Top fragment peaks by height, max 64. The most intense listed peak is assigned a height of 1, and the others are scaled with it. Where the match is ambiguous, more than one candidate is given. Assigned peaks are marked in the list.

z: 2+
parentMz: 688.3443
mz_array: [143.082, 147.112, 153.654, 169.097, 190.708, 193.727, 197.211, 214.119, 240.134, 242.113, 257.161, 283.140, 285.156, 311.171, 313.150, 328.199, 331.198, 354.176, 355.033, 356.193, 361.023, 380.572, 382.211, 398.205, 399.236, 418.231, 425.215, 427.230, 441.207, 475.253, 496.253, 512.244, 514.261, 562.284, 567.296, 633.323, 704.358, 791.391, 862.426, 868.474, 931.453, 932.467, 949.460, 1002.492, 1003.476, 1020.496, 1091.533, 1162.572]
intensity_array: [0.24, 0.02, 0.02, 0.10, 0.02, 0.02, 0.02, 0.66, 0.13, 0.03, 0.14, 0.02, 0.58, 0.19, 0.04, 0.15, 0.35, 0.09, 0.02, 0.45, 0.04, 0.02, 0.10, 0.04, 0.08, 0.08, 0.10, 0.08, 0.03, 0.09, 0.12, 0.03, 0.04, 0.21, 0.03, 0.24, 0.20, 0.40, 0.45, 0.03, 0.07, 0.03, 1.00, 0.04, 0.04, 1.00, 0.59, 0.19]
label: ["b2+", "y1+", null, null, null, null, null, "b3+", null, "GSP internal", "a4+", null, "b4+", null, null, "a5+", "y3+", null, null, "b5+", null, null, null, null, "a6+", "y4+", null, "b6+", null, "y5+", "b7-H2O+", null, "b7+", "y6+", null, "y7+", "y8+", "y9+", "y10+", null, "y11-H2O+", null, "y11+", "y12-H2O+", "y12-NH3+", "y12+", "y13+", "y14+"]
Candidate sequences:
1. AAAAAASASAASGSPSK	high, 99%
PTMs: none
Elemental formula: C55H94N18O23
Calculated mass: 1374.6739 Da
Mass error: +0.1 ppm
Explained intensity: 87%
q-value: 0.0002
Protein's organism: Trichoplusia ni
Stretches of unproven order: P15-S16

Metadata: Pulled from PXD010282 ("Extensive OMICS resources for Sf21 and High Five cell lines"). Species listed for the study: Spodoptera frugiperda and Trichoplusia ni. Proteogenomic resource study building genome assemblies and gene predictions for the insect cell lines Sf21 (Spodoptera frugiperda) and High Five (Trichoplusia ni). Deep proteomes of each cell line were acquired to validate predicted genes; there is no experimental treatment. Conditions of this sample: strain: High Five; material: cells; extract: tryptic peptides, high pH reversed-phase prefractionated; method: MaxQuant Andromeda peak list, HCD FTMS. Cleaved with trypsin. Multiply charged fragments may be listed at their singly charged m/z, since the data were charge-deconvoluted.